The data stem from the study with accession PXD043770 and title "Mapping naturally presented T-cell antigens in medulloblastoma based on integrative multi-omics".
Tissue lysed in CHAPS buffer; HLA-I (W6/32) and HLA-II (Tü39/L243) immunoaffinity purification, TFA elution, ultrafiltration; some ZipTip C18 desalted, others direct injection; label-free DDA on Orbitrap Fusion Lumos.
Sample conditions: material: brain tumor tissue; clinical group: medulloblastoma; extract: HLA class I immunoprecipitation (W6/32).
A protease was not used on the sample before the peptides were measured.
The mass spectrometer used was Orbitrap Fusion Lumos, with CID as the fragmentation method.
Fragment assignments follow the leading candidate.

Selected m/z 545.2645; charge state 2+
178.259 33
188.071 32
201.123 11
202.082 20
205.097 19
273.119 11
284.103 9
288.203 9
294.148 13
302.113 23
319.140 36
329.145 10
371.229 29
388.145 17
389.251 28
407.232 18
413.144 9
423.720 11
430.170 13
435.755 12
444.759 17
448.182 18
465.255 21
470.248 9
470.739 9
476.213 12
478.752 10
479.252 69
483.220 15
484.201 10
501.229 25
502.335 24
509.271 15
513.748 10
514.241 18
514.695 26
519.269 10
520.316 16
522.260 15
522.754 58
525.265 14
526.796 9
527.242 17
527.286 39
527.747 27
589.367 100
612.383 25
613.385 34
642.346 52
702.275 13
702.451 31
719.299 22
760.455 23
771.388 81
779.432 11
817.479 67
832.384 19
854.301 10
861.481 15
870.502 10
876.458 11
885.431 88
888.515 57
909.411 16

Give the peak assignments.
205.097: y1; 302.113: y2-NH3; 319.140: y2; 371.229: b3; 430.170: y3-H2O; 448.182: y3; 525.265: b5-H2O; 642.346: b6; 702.275: y6-NH3; 719.299: y6; 771.388: b7; 832.384: y7; 885.431: b8

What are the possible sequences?
KEIGDVENW (near certain)